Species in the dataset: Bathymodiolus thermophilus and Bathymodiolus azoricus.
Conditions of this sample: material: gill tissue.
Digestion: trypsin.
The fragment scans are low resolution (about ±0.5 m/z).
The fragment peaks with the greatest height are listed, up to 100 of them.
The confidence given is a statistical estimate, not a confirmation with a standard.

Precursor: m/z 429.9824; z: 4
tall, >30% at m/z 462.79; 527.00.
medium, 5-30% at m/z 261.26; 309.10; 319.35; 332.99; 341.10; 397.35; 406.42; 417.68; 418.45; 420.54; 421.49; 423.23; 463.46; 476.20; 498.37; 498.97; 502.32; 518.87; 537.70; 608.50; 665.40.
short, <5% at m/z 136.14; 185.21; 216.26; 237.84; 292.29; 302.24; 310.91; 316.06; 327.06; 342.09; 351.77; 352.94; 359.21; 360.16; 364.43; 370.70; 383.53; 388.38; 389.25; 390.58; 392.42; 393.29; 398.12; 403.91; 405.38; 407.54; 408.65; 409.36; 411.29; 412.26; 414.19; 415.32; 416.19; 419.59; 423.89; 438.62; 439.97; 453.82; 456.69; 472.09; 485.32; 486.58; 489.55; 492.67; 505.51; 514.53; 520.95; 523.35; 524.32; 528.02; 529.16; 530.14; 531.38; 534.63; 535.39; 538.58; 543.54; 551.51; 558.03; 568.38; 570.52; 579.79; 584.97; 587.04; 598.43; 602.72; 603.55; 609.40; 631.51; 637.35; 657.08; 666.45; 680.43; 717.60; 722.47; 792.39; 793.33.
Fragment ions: 261.26 y3; 406.42 y8 2+; 462.79 y9 2+; 476.20 y14 3+; 498.37 y10 2+; 502.32 b4; 527.00 y11 2+; 665.40 b5; 666.45 b5 iso1
Top candidate: YKIPYGAIAHVQDGGK (very strong, 99%)
Molecular formula: C79H121N21O22
Precursor error: +0.6 ppm
Intensity explained: 38%
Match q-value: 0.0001
Observed mass: 1715.900 Da
Residues the ladder does not order: Y1-K2, I3-P4, A9-D13, G14-K16